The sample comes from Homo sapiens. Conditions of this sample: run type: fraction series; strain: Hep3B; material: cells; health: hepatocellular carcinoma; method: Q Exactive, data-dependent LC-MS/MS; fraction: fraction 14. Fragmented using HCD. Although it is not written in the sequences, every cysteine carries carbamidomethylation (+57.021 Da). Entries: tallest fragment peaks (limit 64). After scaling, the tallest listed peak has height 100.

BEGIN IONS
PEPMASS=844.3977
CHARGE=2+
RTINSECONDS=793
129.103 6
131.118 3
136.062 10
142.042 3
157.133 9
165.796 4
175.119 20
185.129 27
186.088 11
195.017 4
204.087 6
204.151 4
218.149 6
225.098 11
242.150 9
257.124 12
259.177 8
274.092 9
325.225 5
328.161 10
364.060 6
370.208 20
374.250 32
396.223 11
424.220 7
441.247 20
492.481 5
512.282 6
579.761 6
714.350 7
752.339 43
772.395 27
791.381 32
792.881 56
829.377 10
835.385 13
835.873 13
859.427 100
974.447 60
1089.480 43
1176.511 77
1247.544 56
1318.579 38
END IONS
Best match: ALGQAASDN(deam)SGPEDAKR
P(correct): 99%
Precursor error: -0.0 ppm
Explained intensity: 77%
Stretches of unproven order: A1-L2, G11-D14, A15-K16
Assigned peaks: 157.133: a2, 175.119: y1, 185.129: b2, 186.088: GQ internal, 242.150: b3, 257.124: GQA internal, 328.161: GQAA internal, 370.208: b4, 374.250: y3, 424.220: b5-NH3, 441.247: b5, 512.282: b6, 579.761: y11-H2O 2+, 714.350: b8, 752.339: y15 2+, 772.395: y7, 829.377: b9, 835.385: prec-H2O 2+, 859.427: y8, 974.447: y9, 1089.480: y10, 1176.511: y11, 1247.544: y12, 1318.579: y13